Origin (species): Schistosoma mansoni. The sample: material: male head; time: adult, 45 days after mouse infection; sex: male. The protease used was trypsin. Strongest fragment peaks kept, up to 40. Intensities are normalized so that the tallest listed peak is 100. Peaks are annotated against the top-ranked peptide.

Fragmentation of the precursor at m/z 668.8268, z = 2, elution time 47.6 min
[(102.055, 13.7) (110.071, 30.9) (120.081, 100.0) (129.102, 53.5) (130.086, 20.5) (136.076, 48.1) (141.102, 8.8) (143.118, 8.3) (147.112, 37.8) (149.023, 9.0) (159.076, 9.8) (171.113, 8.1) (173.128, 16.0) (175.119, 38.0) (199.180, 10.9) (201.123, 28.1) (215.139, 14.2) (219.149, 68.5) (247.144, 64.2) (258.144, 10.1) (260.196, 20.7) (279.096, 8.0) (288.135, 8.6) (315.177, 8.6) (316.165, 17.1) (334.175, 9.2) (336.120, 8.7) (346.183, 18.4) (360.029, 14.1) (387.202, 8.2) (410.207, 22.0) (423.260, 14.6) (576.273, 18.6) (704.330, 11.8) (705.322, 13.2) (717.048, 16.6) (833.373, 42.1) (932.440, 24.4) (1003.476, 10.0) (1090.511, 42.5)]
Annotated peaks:
175.12 y1
346.18 y3
576.27 y5
704.33 y6
833.37 y7
932.44 y8
1003.48 y9
1090.51 y10
247.14 b2
334.18 b3
316.17 b3-H2O
387.20 b4-H2O
219.15 a2
143.12 internal AV-CO
159.08 internal SA
171.11 internal AV
258.14 internal SAV
102.06 E immonium
120.08 F immonium
Best match: VFSAVEQTEGNR
Probability correct: 0.99
Other contenders: none
Modifications: none
Chemical formula: C56H89N17O21
Calculated monoisotopic mass: 1335.6419 Da
Matched intensity: 56%
Backbone bonds with an ion: 8 of 11
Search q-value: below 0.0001
Source protein: 14-3-3 epsilon (Q9U491)
Taxon: Schistosoma mansoni
Observed mass: 1335.639 Da